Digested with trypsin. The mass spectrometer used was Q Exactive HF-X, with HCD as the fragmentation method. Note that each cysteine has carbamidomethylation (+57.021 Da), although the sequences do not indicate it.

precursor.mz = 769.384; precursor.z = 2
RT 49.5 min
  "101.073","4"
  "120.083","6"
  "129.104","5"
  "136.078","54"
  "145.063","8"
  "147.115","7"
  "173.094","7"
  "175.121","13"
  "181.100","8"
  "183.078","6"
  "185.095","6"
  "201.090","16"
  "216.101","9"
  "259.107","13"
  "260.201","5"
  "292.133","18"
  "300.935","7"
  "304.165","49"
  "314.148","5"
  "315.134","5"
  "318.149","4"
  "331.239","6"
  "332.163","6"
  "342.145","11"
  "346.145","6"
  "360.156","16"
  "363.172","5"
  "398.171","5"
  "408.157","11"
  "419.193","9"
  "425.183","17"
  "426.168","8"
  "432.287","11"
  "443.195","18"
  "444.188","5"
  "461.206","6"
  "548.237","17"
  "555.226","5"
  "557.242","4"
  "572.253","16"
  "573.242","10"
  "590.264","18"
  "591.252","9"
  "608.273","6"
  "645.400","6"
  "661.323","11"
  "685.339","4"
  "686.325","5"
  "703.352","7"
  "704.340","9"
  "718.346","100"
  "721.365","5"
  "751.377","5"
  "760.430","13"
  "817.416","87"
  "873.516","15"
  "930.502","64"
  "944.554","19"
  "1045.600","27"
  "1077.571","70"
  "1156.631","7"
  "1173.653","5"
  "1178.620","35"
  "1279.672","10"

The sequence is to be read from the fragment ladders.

The neutral mass calculated from the precursor m/z 769.384 and charge 2+ is 1536.753 Da.

y ions read from the C-terminal end; the starting point is water plus a proton (19.018):
y1 175.121: +156.103 = R
y2 304.165: +129.044 = E
y3 419.193: +115.028 = D
y4 548.237: +129.044 = E
y5 661.323: +113.086 = L/I
y6 718.346: +57.023 = G
y7 817.416: +99.070 = V
y8 930.502: +113.086 = L/I
y9 1077.571: +147.069 = F
y10 1178.620: +101.049 = T
y11 1279.672: +101.052 = T
Mass difference, last y ion to MH+: 258.09 = perhaps E + E

The b ions, taken from the N-terminus, build up from a proton (1.007):
b2 145.063: +144.056 = maybe G + S; order not shown
b3 259.107: +114.044 = N
b4 360.156: +101.049 = T
b5 461.206: +101.050 = T
b6 608.273: +147.067 = F
b7 721.365: +113.092 = L/I

From these steps alone: [gap 144.056]NTTFLVGLEDER. L is written for L/I.

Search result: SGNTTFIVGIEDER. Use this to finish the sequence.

Gap 144.056 -> SG (144.053)
Whole peptide: calculated 1536.742 Da, measured 1536.753.

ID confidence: good
Annotated peaks: 718.35 -> y6; 817.42 -> y7; 1077.57 -> y9; 930.50 -> y8; 304.17 -> y2; 1178.62 -> y10; 443.20 -> b5-H2O; 590.26 -> b6-H2O; 548.24 -> y4; 360.16 -> b4; 259.11 -> b3; 175.12 -> y1; 342.15 -> b4-H2O; 661.32 -> y5; 1279.67 -> y11; 704.34 -> b7-NH3; 591.25 -> b6-NH3; 419.19 -> y3; 216.10 -> int(NT); 145.06 -> b2; 703.35 -> b7-H2O; 120.08 -> Imm-F; 332.16 -> a4; 608.27 -> b6; 461.21 -> b5; 721.37 -> b7